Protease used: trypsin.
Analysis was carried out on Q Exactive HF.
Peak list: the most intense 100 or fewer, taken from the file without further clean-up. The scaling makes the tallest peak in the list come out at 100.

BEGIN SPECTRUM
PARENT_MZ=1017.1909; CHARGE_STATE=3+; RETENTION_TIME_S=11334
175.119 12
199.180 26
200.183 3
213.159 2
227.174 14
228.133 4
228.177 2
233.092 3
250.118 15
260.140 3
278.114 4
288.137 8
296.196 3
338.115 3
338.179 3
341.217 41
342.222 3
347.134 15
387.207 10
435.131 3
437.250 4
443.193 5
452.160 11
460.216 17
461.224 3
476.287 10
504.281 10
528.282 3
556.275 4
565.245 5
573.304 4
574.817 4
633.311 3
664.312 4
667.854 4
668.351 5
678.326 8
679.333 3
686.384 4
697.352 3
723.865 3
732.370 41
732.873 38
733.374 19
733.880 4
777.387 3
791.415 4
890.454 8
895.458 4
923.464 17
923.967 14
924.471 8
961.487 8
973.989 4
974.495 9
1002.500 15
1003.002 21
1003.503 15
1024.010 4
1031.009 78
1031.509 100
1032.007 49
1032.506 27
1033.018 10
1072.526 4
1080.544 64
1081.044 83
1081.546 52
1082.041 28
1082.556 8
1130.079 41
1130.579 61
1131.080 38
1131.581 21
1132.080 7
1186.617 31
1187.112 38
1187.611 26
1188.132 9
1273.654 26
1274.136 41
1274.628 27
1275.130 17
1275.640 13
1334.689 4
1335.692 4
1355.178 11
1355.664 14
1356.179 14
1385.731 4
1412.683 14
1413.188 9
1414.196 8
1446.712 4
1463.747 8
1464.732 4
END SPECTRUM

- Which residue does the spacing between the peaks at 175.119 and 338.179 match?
  Taking the difference yields 163.060, in agreement with tyrosine (Y), residue mass 163.063.

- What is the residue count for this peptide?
  Peptide length = 27 residues.

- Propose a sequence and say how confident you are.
    LINYC(+71.04)LVVGGTGPLDEWGIAGQREVYR, 90%

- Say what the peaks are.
  175.12 [y1], 199.18 [a2], 200.18 [a2 isotope], 213.16 [int. LV], 227.17 [b2], 228.13 [int. IN], 228.18 [b2 isotope], 250.12 [int. NY-CO], 260.14 [int. C(+71.04)L-CO], 278.11 [int. NY], 288.14 [int. C(+71.04)L], 338.12 [int. YC(+71.04)], 338.18 [y2], 341.22 [b3], 342.22 [b3 isotope], 387.21 [int. C(+71.04)LV], 437.25 [y3], 452.16 [int. NYC(+71.04)], 476.29 [a4], 504.28 [b4], 565.25 [int. INYC(+71.04)], 574.82 [y10 2+], 667.85 [y11 2+], 668.35 [y11 2+ isotope], 678.33 [b5], 679.33 [b5 isotope], 723.87 [y12-NH3 2+], 732.37 [y12 2+], 732.87 [y12 2+ isotope], 733.37 [y12 2+ 2nd isotope], 733.88 [y12 2+ 3rd isotope], 791.42 [b6], 890.45 [y7-NH3], 923.46 [y16 2+], 923.97 [y16 2+ isotope], 924.47 [y16 2+ 2nd isotope], 961.49 [y8-NH3], 973.99 [y17 2+], 1002.50 [y18 2+], 1003.00 [y18 2+ isotope], 1003.50 [y18 2+ 2nd isotope], 1031.01 [y19 2+], 1031.51 [y19 2+ isotope], 1032.01 [y19 2+ 2nd isotope], 1032.51 [y19 2+ 3rd isotope], 1080.54 [y20 2+], 1081.04 [y20 2+ isotope], 1081.55 [y20 2+ 2nd isotope], 1082.04 [y20 2+ 3rd isotope], 1130.08 [y21 2+], 1130.58 [y21 2+ isotope], 1131.08 [y21 2+ 2nd isotope], 1131.58 [y21 2+ 3rd isotope], 1186.62 [y22 2+], 1187.11 [y22 2+ isotope], 1187.61 [y22 2+ 2nd isotope], 1273.65 [y23 2+], 1334.69 [y11], 1335.69 [y11 isotope], 1355.18 [y24 2+], 1446.71 [y12-NH3], 1463.75 [y12]

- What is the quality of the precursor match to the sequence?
  The computed m/z is 1017.1903; the error is therefore +0.6 ppm.

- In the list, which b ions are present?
  b2, b3, b4, b5 and b6.

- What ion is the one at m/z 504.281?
  That's b4 at m/z 504.281, in other words the first 4 residues (LINY), charge 1+.

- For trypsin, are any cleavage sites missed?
  1, on the C-terminal side of R23.